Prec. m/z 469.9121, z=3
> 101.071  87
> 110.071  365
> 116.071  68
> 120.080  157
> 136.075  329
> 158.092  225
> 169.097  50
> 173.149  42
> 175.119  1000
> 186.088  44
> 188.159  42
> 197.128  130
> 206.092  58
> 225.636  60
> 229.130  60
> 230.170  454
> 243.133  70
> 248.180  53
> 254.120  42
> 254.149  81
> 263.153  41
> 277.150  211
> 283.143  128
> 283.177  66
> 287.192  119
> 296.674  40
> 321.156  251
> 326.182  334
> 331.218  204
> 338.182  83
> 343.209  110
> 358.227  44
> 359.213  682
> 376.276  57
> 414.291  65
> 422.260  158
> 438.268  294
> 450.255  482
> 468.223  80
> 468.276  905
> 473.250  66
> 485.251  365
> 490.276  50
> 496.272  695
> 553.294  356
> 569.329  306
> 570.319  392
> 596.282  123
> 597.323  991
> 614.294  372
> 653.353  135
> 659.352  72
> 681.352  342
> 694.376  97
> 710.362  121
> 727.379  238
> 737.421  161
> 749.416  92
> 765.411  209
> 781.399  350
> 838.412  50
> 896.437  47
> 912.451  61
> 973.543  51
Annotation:
175.119: y1
338.182: y2
485.251: y3
614.294: y4
727.379: y5
912.451: y7
359.213: b1
496.272: b2
553.294: b3
277.150: b3++
681.352: b4
158.092: y1-NH3
321.156: y2-NH3
468.223: y3-NH3
596.282: y4-H2O
838.412: y6-NH3
331.218: a1
468.276: a2
653.353: a4
186.088: int. GQ
243.133: int. IE
101.071: Q immonium
110.071: H immonium
120.080: F immonium
136.075: Y immonium
230.170: tag ion
Peptide call: (tmt)-EHGQIEFYR
Assignment confidence: almost certain, 99%
Elemental formula: C61[13C]4H95N16[15N]O18; Error: -0.1 ppm; Share of listed intensity explained: 58%; Bond coverage: 8 of 8; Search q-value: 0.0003; Protein match: Vacuolar protein-sorting-associated protein 36 (VPS36, A0A8C0QN46); Residues: 211-219; Taxon: Canis lupus; Measured neutral mass: 1406.714 Da; Stretches of unproven order: none

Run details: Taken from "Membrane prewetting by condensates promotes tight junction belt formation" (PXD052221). The analysed material came from Canis lupus familiaris. The sample: strain: MDCK-II. Proteolysis: trypsin. The instrument was Orbitrap Fusion Lumos.